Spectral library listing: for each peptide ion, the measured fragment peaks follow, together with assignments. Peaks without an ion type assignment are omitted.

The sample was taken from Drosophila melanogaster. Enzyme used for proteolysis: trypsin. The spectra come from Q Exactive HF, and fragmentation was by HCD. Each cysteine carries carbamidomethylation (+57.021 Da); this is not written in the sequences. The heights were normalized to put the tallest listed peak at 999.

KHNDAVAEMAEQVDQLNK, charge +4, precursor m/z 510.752
147.113;184 [y1]
173.092;172 [internal-AE-CO]
201.087;455 [internal-AE]
240.098;191 [internal-EQ-H2O]
244.093;466 [internal-DQ]
244.129;143 [y2-NH3]
258.109;71 [internal-EQ]
261.157;521 [y2]
266.162;120 [b2]
332.127;173 [internal-AEM]
339.166;62 [internal-EQV-H2O]
343.162;222 [internal-QVD]
357.175;102 [internal-EQV]
368.690;160 [b7 2+]
374.241;272 [y3]
413.725;71 [y7-H2O 2+]
433.212;554 [b8 2+]
484.288;110 [y4-H2O]
485.271;190 [y4-NH3]
498.729;353 [b9 2+]
502.302;243 [y4]
534.251;230 [b10 2+]
549.249;56 [b5-NH3]
566.271;196 [b5]
598.776;131 [b11 2+]
600.296;119 [y5-NH3]
617.326;999 [y5]
665.337;286 [b6]
716.397;557 [y6]
736.375;230 [b7]
827.429;244 [y7-NH3]
844.446;152 [y7]
848.401;70 [b8-NH3]
865.419;904 [b8]
996.462;260 [b9]
1067.487;189 [b10]
1196.538;59 [b11]
Confidence: 99%